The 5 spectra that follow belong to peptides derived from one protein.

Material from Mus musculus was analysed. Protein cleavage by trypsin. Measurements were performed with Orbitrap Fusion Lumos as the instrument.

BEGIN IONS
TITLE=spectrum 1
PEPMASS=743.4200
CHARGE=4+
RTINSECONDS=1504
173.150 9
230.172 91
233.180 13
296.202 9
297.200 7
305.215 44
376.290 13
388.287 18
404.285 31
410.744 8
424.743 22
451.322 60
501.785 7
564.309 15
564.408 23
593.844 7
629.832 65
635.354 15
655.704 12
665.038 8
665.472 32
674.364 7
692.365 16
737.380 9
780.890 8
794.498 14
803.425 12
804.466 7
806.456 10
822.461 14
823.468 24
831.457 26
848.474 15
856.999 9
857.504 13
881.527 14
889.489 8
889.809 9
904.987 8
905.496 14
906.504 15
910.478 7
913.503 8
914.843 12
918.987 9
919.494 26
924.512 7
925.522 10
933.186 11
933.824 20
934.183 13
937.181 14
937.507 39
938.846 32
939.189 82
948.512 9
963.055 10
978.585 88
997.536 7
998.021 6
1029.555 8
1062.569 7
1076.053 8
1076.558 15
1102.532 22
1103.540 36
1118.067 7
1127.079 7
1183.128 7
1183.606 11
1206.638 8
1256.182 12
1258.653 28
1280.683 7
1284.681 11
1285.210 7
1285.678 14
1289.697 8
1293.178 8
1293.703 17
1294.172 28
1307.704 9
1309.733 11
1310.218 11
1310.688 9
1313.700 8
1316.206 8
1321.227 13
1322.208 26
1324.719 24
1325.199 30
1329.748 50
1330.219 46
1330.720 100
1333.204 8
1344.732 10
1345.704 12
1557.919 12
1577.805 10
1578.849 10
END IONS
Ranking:
  [+304.2071]-VC[+57.0215]AGRPTPDSQSK[+304.2071]PSETLK[+304.2071] - very high, 99%
Identified fragments: y6 (978.585); b9^2+ (629.832); y1 (451.322); intact tag (305.215); b1 (404.285); b9 (1258.653); b5-NH3 (831.457); y2 (564.408); b5^2+ (424.743); b4 (692.365); b3 (635.354); b5 (848.474); b2 (564.309); y11-H2O^2+ (905.496); y5 (881.527); y4 (794.498); a1 (376.290); y10^2+ isotope (857.504); b10 (1345.704); y12^2+ (963.055); b11^2+ (737.380); y10^2+ (856.999); b13^3+ (665.038); b7-NH3 (1029.555); b12^2+ (780.890); b4-H2O (674.364)

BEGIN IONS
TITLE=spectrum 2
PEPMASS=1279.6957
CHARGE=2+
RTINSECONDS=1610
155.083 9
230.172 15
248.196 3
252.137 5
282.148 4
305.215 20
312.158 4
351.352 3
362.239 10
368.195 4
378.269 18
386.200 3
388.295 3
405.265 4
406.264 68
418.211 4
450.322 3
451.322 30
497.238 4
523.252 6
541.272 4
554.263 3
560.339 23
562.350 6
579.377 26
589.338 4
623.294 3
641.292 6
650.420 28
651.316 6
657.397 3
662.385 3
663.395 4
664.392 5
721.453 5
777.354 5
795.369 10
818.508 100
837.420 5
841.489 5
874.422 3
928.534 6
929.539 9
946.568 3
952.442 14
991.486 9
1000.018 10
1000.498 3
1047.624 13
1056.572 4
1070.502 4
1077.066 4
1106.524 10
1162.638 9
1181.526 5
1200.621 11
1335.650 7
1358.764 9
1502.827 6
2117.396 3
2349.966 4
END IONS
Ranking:
  [+304.2071]-TPGPPSSQGSPVDTQPAAQK[+304.2071] - very high, 99%
Identified fragments: y5 (818.508); b1 (406.264); y1 (451.322); y3 (650.420); y2 (579.377); b3 (560.339); intact tag (305.215); a1 (378.269); y7 (1047.624); b10 (1200.621); y17^2+ (1000.018); y8 (1162.638); y10 (1358.764); int(PG) (155.083); y6-NH3 (929.539); y2-NH3 (562.350); int(PGPPSS) (523.252); y12 (1502.827); y4 (721.453); b6 (841.489); int(PGP) (252.137); int(PPSSQ) (497.238); y19^2+ (1077.066); b8 (1056.572); int(PVD) (312.158); int(PPS) (282.148); int(QPAA) (368.195); y6 (946.568); int(PPSSQG) (554.263); b4 (657.397)

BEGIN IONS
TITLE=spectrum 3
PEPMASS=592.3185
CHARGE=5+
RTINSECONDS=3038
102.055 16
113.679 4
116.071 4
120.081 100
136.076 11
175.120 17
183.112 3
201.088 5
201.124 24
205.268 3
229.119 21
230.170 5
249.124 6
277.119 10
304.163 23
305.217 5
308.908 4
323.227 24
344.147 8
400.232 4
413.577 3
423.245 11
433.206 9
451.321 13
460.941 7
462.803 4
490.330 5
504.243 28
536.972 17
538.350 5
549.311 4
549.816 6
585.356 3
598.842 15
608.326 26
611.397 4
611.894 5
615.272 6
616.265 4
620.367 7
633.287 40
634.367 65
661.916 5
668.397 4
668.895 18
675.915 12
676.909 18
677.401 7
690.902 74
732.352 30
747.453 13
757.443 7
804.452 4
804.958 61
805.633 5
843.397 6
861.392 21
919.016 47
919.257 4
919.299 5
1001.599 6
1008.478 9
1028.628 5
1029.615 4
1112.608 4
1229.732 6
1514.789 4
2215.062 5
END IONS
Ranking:
  [+304.2071]-TSDHRPVVALIDIDIFEVEAEER - very high, 99%
Identified fragments: immonium F (120.081); b10^2+ (690.902); b9^2+ (634.367); b12^2+ (804.958); b14^2+ (919.016); y5 (633.287); y6 (732.352); y4 (504.243); b3 (608.326); int(ID-CO) (201.124); y2 (304.163); int(ID) (229.119); y7 (861.392); y1 (175.120); b12^3+ (536.972); immonium E (102.055); b8^2+ (598.842); b11^2+ (747.453); b9^3+ (423.245); int(FE) (277.119); y8 (1008.478); y3 (433.206); int(DID) (344.147); b10^3+ (460.941); y7-H2O (843.397); y5-H2O (615.272); int(FE-CO) (249.124); intact tag (305.217); int(EA) (201.088); y5-NH3 (616.265); b7^2+ (549.311)

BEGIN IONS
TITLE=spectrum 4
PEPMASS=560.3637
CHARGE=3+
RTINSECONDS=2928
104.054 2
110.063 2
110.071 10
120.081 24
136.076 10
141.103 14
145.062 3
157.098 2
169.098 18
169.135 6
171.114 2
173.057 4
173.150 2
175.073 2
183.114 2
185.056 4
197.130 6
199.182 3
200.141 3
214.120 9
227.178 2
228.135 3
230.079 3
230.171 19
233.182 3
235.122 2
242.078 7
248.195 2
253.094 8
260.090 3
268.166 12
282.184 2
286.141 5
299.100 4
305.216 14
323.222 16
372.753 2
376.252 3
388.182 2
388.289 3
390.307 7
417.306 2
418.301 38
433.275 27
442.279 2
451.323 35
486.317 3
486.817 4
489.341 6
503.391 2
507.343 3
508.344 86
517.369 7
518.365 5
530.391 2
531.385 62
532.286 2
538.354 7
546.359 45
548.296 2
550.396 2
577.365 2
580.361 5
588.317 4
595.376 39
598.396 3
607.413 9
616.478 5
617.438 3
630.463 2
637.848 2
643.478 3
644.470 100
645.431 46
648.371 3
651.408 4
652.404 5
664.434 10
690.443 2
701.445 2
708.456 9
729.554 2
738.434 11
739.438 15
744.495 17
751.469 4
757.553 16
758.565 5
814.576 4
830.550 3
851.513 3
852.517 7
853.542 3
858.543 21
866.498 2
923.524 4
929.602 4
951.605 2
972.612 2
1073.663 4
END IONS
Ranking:
  [+304.2071]-QIVVNLLGSK[+304.2071] - very high, 99%
Identified fragments: b3 (645.431); b2 (546.359); y3 (595.376); y1 (451.323); b1 (433.275); b5 (858.543); b4 (744.495); intact tag (305.216); y4 (708.456); y2 (538.354); a2 (518.365); a5 (830.550); a3 (617.438); y3-H2O (577.365); y4-H2O (690.443)

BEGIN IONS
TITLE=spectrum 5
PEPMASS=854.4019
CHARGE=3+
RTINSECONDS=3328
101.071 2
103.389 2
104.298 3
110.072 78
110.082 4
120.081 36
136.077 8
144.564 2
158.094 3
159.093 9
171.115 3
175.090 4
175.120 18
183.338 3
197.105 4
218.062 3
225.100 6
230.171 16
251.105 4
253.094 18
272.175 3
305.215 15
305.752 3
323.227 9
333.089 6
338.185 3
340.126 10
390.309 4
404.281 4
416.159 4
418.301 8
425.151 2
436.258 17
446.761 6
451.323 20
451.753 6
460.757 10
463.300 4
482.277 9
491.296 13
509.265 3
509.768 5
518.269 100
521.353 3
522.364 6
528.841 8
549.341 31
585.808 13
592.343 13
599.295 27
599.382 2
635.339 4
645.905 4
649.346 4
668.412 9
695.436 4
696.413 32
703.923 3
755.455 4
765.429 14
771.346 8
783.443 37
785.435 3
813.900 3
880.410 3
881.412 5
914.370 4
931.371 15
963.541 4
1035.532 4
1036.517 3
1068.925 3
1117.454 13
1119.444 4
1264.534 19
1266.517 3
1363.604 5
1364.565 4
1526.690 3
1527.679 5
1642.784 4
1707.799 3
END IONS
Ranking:
  [+304.2071]-MLFSHDYVFWC[+57.0215]GDFNYR - very high, 99%
Identified fragments: b6^2+ (518.269); immonium H (110.072); b4 (783.443); immonium F (120.081); b3 (696.413); b2 (549.341); y4 (599.295); y9 (1264.534); y1 (175.120); int(HD) (253.094); b1 (436.258); intact tag (305.215); y7 (931.371); b4-H2O (765.429); y8 (1117.454); b5^2+ (460.757); int(SHD) (340.126); immonium W (159.093); a3 (668.412); immonium Y (136.077); y6 (771.346); int(C[+57.0215]GD) (333.089); int(SH) (225.100); b5-H2O^2+ (451.753); y10 (1363.604); b6 (1035.532); int(SH-CO) (197.105); int(HDY) (416.159); y1-NH3 (158.094); b6-H2O^2+ (509.265); a2 (521.353); y2 (338.185); int(C[+57.0215]G) (218.062)

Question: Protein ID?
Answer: Synaptojanin-1 (Synj1, Q8CHC4).